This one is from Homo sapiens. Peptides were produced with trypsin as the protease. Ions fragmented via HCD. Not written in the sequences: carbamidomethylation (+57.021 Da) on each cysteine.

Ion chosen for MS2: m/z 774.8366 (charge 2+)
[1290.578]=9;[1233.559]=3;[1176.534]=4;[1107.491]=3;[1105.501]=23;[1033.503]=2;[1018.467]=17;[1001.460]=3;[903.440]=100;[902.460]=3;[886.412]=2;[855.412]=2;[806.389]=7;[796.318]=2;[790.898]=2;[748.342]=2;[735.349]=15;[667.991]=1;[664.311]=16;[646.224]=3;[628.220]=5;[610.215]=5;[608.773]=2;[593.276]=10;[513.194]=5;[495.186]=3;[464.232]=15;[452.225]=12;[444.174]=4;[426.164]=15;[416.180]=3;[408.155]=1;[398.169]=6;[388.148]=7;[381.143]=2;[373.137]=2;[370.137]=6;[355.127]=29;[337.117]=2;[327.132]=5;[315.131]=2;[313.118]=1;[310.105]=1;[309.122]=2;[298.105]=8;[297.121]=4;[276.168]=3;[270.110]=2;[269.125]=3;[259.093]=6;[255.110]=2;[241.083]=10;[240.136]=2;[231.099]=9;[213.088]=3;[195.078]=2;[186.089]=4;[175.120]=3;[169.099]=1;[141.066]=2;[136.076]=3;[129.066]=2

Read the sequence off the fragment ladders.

A precursor at m/z 774.8366 with charge 2+ means a neutral mass of 1547.659 Da.

y ions read from the C-terminal end; the starting point is water plus a proton (19.018):
y1 175.120: +156.102 = R
y2 276.168: +101.048 = T
y4 464.232: +188.064 = a gap that fits G + M, or S + T (order open)
y5 593.276: +129.044 = a gap consistent with E
y6 664.311: +71.035 = A
y7 735.349: +71.038 = A
y8 806.389: +71.040 = A
y9 903.440: +97.051 = P
y10 1018.467: +115.027 = D
y11 1105.501: +87.034 = S
y12 1176.534: +71.033 = A
y13 1233.559: +57.025 = G
y14 1290.578: +57.019 = G
Whole peptide (MH+) minus the last y ion: 258.09 = a gap consistent with E + E

With a proton (1.007) as the starting point, the b ladder from the N-terminus reads:
b2 259.093: +258.086 = a gap consistent with E + E
b ion 373.137: +114.044 = a gap consistent with N, or G + G
b ion 444.174: +71.037 = A

These singly charged ions give only part of the sequence: <258.086>GGASDPAAA<129.044><188.064>TR.

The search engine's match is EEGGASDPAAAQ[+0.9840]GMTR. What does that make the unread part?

258.086 = EE (calculated 258.085)
129.044 = Q[+0.9840] (calculated 129.043)
188.064 = GM (calculated 188.062)
Peptide mass: 1547.652 Da (calculated).

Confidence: 99%
Fragment ions:
| m/z | ion |
|---|---|
| 903.440 | y9 |
| 355.127 | b4-H2O |
| 1105.501 | y11 |
| 1018.467 | y10 |
| 664.311 | y6 |
| 426.164 | b5-H2O |
| 464.232 | y4 |
| 735.349 | y7 |
| 452.225 | y9++ |
| 593.276 | y5 |
| 241.083 | b2-H2O |
| 231.099 | a2 |
| 1290.578 | y14 |
| 298.105 | b3-H2O |
| 806.389 | y8 |
| 259.093 | b2 |
| 513.194 | b6-H2O |
| 628.220 | b7-H2O |
| 1176.534 | y12 |
| 186.089 | internal GGA |
| 444.174 | b5 |
| 276.168 | y2 |
| 1233.559 | y13 |
| 175.120 | y1 |
| 416.180 | a5 |
| 213.088 | internal DP |
| 240.136 | internal PAA |
| 315.131 | internal EGGA |
| 886.412 | y9-NH3 |
| 796.318 | b9-H2O |
| 373.137 | b4 |
| 129.066 | internal GA |
| 608.773 | y13-NH3++ |
| 169.099 | internal PA |